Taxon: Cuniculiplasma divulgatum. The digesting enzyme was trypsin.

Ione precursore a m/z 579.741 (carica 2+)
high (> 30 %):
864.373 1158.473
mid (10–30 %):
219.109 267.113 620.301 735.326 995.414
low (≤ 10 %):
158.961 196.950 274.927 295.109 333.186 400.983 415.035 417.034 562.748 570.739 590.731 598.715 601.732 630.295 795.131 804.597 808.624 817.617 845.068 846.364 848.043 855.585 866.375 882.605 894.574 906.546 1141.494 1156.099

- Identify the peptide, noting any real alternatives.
  YMEDTGETGR (confident, 99%)

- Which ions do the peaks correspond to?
  prec (1158.47) | y8 (864.37) | a2 (267.11) | y6 (620.30) | y7 (735.33) | y9 (995.41) | y8-H2O (846.36) | b2 (295.11) | prec-H2O 2+ (570.74) | y3 (333.19)

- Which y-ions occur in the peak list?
  y3, y6, y7, y8 and y9.

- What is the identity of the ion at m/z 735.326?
  The peak at m/z 735.326 comes from y7, that is, the last 7 residues (DTGETGR), charge 1+.